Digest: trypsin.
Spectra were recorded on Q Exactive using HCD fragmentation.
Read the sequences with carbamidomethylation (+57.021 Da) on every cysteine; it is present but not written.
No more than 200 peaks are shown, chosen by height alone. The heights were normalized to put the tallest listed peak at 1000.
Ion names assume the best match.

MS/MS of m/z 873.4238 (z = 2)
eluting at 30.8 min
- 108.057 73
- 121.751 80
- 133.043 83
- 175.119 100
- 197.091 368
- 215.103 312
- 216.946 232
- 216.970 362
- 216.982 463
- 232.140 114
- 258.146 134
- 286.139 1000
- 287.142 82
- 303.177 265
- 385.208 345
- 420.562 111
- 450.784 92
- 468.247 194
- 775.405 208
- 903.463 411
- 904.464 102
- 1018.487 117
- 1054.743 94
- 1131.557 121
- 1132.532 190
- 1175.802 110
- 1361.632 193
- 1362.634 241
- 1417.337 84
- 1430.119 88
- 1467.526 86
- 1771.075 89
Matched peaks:
* 175.119 = y1
* 197.091 = b2-H2O
* 215.103 = b2
* 232.140 = y2
* 258.146 = a3
* 286.139 = b3
* 287.142 = b3 M+1
* 303.177 = y3
* 385.208 = b4
* 468.247 = b5-H2O
* 775.405 = y9
* 903.463 = y11
* 904.464 = y11 M+1
* 1131.557 = y13
* 1361.632 = y15
* 1362.634 = y15 M+1
What it could be:
1. [+42.0106]-TAAVTENNGAGSASAVAGR (99%)
Mods: acetylation on the N-terminus; Monoisotopic mass: 1744.8340 Da; Error: -0.5 ppm; Matched intensity: 64%